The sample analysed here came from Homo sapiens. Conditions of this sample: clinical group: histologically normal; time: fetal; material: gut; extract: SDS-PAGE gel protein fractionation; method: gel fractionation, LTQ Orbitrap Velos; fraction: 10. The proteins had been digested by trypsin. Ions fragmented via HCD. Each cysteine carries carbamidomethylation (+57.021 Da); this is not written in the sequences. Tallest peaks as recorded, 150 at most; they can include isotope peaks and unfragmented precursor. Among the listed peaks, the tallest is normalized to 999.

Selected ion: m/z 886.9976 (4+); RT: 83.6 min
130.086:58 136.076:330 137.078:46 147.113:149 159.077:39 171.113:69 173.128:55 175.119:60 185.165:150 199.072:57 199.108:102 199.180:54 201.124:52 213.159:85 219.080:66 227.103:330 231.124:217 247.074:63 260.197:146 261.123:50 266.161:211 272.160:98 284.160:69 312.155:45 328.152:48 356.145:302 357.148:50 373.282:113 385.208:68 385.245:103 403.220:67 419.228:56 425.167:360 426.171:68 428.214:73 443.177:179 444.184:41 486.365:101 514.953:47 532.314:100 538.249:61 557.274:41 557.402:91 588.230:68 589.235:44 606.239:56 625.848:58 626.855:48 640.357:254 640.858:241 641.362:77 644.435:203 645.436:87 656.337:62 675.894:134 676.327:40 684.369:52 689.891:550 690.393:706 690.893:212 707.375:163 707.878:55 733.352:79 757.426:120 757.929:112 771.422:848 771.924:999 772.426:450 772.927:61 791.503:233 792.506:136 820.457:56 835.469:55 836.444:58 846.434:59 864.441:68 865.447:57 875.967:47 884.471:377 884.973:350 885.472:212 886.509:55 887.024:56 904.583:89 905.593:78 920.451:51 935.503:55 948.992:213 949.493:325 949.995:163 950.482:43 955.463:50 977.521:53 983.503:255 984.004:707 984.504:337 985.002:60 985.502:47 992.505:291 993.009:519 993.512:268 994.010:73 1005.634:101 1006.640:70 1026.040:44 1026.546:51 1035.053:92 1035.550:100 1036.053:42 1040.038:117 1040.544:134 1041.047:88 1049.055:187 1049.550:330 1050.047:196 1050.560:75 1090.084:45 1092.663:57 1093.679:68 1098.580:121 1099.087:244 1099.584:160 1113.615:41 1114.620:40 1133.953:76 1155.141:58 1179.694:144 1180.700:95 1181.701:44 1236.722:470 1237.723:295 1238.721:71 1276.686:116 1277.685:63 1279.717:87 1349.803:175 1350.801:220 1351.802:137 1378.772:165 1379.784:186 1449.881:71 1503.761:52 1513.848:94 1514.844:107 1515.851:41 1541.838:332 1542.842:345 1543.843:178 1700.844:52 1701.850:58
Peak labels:
mz,ion
147.113,y_1
260.197,y_2
373.282,y_3
486.365,y_4
557.402,y_5
644.435,y_6
791.503,y_7
904.583,y_8
1005.634,y_9
1092.663,y_10
1179.694,y_11
1236.722,y_12
1349.803,y_13
266.161,b_2
403.220,b_3
835.469,b_6
1279.717,b_10
640.357,b_10²⁺
1378.772,b_11
689.891,b_11²⁺
1541.838,b_12
771.422,b_12²⁺
884.471,b_14²⁺
948.992,b_15²⁺
992.505,b_16²⁺
1049.055,b_17²⁺
1098.580,b_18²⁺
130.086,y_1-NH3
385.208,b_3-H2O
983.503,b_16-H2O²⁺
984.004,b_16-NH3²⁺
1040.038,b_17-H2O²⁺
1513.848,a_12
159.077,internal-SA
171.113,internal-IG
173.128,internal-SL-CO
185.165,internal-LV-CO
199.108,internal-PE-CO
201.124,internal-SL
213.159,internal-LV
227.103,internal-PE
261.123,internal-YP
272.160,internal-SAL
356.145,internal-PEE
385.245,internal-SALL
419.228,internal-LFSA
443.177,internal-PEES
707.375,internal-PSLFVY
136.076,imm(Y)
137.078,imm(Y) iso1
357.148,internal-PEE iso1
444.184,internal-PEES iso1
640.858,b_10²⁺ iso1
641.362,b_10²⁺ iso2
645.436,y_6 iso1
690.393,b_11²⁺ iso1
690.893,b_11²⁺ iso2
771.924,b_12²⁺ iso1
772.426,b_12²⁺ iso2
772.927,b_12²⁺ iso3
792.506,y_7 iso1
884.973,b_14²⁺ iso1
885.472,b_14²⁺ iso2
905.593,y_8 iso1
949.493,b_15²⁺ iso1
949.995,b_15²⁺ iso2
984.504,b_16-NH3²⁺ iso1
985.002,b_16-NH3²⁺ iso2
985.502,b_16-NH3²⁺ iso3
993.009,b_16²⁺ iso1
993.512,b_16²⁺ iso2
994.010,b_16²⁺ iso3
1006.640,y_9 iso1
1040.544,b_17-H2O²⁺ iso1
1041.047,b_17-H2O²⁺ iso2
1049.550,b_17²⁺ iso1
1050.047,b_17²⁺ iso2
1099.087,b_18²⁺ iso1
1099.584,b_18²⁺ iso2
1180.700,y_11 iso1
1181.701,y_11 iso2
1237.723,y_12 iso1
1238.721,y_12 iso2
1350.801,y_13 iso1
1351.802,y_13 iso2
1379.784,b_11 iso1
1514.844,a_12 iso1
1515.851,a_12 iso2
1542.842,b_12 iso1
1543.843,b_12 iso2
Best hit: KHHYLRPSLFVYPEESLVIGSSTLFSALLIK - very strong
Modifications: none
Molecular formula: C168H262N40O44
Theoretical neutral mass: 3543.9494 Da
Error: +3.4 ppm
Bond coverage: 23 of 30
Protein match: X-ray repair cross-complementing protein 6 (XRCC6, P12956)
Observed mass: 3543.961 Da